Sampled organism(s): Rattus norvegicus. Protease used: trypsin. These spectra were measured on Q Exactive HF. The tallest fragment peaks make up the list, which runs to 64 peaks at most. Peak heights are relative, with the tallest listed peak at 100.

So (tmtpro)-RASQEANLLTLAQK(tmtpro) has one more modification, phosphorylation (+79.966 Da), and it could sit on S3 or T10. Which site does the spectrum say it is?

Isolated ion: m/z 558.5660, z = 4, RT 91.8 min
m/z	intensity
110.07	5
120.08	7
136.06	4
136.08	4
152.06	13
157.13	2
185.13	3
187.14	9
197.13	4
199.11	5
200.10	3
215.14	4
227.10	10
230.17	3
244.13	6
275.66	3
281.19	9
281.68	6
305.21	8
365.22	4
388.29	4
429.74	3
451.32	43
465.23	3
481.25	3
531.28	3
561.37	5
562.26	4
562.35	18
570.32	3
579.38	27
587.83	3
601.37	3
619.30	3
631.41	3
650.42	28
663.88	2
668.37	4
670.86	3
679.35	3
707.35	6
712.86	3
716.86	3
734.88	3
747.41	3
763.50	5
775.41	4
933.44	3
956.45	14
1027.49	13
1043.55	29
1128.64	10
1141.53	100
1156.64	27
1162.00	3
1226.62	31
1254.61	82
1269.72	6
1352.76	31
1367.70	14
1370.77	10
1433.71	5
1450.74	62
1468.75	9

The observation of b7+ at 1141.53, b8+ at 1254.61 and b9+ at 1367.70 is consistent with S3 and inconsistent with T10. The peptide is (tmtpro)-RAS(ph)QEANLLTLAQK(tmtpro), with the modification on S3.

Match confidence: secure
Matched peaks:
1141.53  b7+
1254.61  b8+
1450.74  b10-H2O+
451.32  y1+
1226.62  a8+
1043.55  b7-H3PO4+
650.42  y3+
1156.64  b8-H3PO4+
579.38  y2+
562.35  y2-NH3+
1367.70  b9+
956.45  b5+
1027.49  b6+
1370.77  b10-H3PO4+
187.14  int LT-CO
1468.75  b10+
305.21  intact tag
281.68  y2-NH3++
1269.72  b9-H3PO4+
561.37  y2-H2O+
763.50  y4+
215.14  int LT
197.13  int LT-H2O
365.22  b4-H3PO4++
562.26  b7-H2O++
734.88  b10++
200.10  int AQ
601.37  b3-H3PO4+
185.13  int LA
619.30  b8-NH3++
429.74  b5-H3PO4++
157.13  int LA-CO